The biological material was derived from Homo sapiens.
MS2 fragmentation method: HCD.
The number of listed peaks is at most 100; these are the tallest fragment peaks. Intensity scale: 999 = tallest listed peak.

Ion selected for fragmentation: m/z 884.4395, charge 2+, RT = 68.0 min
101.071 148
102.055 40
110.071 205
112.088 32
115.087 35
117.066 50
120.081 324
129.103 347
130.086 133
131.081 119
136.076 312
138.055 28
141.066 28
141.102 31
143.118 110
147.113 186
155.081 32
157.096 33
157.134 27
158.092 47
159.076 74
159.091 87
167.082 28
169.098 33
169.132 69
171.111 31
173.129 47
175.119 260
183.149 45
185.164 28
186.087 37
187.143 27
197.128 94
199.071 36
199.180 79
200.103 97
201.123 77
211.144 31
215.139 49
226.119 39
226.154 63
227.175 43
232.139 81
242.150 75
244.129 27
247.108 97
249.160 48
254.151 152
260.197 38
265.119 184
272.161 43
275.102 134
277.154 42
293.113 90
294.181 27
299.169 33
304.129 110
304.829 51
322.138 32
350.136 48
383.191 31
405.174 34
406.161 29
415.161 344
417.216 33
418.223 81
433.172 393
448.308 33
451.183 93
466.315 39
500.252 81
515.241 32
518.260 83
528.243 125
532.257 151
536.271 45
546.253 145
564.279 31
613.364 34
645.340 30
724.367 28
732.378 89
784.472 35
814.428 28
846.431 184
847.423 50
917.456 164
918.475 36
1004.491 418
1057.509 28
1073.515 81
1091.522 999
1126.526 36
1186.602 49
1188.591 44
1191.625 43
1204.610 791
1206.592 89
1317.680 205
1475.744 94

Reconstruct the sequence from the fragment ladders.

A precursor at m/z 884.4395 with charge 2+ means a neutral mass of 1766.864 Da.

The y series goes from the C-terminus, and its starting value is water plus a proton (19.018):
y1 175.119: +156.101 = R
y2 232.139: +57.020 = G
y3 418.223: +186.084 = W
y4 532.257: +114.034 = N
y5 645.340: +113.083 = L/I
y6 732.378: +87.038 = S
y7 846.431: +114.053 = N
y8 917.456: +71.025 = A
y9 1004.491: +87.035 = S
y10 1091.522: +87.031 = S
y11 1204.610: +113.088 = L/I
y12 1317.680: +113.070 = L/I
y14 1475.744: +158.064 = a mass that would fit A + S, or G + T
From the end of the y ladder to the whole peptide (MH+): 292.13 = an unread stretch

b series read N-terminus first; origin at a proton (1.007):
b2 293.113: +292.106 = a mass that would fit E + Y
b3 350.136: +57.023 = G
b4 451.183: +101.047 = T

Sequence with mass gaps: [292.106]GTLLSSANSLNWGR. Read L as L or I.

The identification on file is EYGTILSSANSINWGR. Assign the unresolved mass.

- EY: calculated 292.106, observed 292.106
Calculated mass 1766.859 Da; observed 1766.864 Da.

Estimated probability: 0.99
Peak assignments:
- a1+, 102.055
- R-NH3 immonium, 112.088
- int. GT-CO, 131.081
- Y immonium, 136.076
- int. GT-H2O, 141.066
- y1-NH3+, 158.092
- int. GT, 159.076
- W immonium, 159.091
- int. LS-CO, 173.129
- y1+, 175.119
- int. AN, 186.087
- int. TI-CO, 187.143
- int. TI-H2O, 197.128
- int. IL-CO, 199.180
- int. LS, 201.123
- int. TI, 215.139
- int. IL, 227.175
- y2+, 232.139
- int. GTI-H2O, 254.151
- a2+, 265.119
- int. GTI, 272.161
- b2-H2O+, 275.102
- b2+, 293.113
- a3+, 322.138
- b3+, 350.136
- y3+, 418.223
- b4-H2O+, 433.172
- b4+, 451.183
- y4-NH3+, 515.241
- y4+, 532.257
- b5-H2O+, 546.253
- y5+, 645.340
- y6+, 732.378
- y7+, 846.431
- y8+, 917.456
- y9+, 1004.491
- y10-H2O+, 1073.515
- y10+, 1091.522
- y11-H2O+, 1186.602
- y11+, 1204.610
- y12+, 1317.680
- y14+, 1475.744